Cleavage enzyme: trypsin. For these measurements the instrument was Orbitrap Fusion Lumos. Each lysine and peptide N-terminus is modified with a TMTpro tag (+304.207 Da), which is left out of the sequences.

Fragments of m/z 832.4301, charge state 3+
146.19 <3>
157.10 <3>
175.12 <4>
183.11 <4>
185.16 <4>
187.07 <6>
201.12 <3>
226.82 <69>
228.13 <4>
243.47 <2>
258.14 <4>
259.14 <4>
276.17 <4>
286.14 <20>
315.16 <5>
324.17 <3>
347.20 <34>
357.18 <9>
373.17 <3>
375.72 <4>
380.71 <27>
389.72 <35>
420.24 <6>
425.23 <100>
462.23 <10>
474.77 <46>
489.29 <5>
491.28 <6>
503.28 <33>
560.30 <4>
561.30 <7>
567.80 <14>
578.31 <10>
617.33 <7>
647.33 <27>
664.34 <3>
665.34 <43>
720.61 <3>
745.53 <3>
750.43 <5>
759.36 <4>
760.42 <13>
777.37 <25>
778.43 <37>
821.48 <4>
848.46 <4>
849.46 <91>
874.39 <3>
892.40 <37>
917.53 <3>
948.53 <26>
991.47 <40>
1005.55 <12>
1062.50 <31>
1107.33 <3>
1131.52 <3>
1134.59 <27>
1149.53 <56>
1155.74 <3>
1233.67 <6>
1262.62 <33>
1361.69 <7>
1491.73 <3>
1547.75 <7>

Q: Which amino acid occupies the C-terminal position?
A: R (arginine).

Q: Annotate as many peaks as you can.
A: 175.12 -> y1, 276.17 -> y2, 347.20 -> y3, 462.23 -> y4, 561.30 -> y5, 777.37 -> y7, 892.40 -> y8, 991.47 -> y9, 1062.50 -> y10, 1149.53 -> y11, 1262.62 -> y12, 1361.69 -> y13, 1547.75 -> y15, 420.24 -> b1, 491.28 -> b2, 578.31 -> b3, 665.34 -> b4, 778.43 -> b5, 849.46 -> b6, 948.53 -> b7, 1005.55 -> b8, 1134.59 -> b9, 1233.67 -> b10, 259.14 -> y2-NH3, 759.36 -> y7-H2O, 874.39 -> y8-H2O, 1131.52 -> y11-H2O, 560.30 -> b3-H2O, 647.33 -> b4-H2O, 760.42 -> b5-H2O, 750.43 -> a5, 157.10 -> int. VG, 183.11 -> int. SI-H2O, 187.07 -> int. GE, 201.12 -> int. SI, 228.13 -> int. AVG, 258.14 -> int. SAV, 286.14 -> int. VGE, 357.18 -> int. AVGE, 373.17 -> int. SAVD

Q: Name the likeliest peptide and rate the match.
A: DASSIAVGEVISAVDESVDATR
Certainty: 0.99

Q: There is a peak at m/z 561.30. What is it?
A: mz=561.30; ion=y5; description=the last 5 residues (VDATR), charge 1+

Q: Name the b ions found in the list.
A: b1, b2, b3, b4, b5, b6, b7, b8, b9 and b10.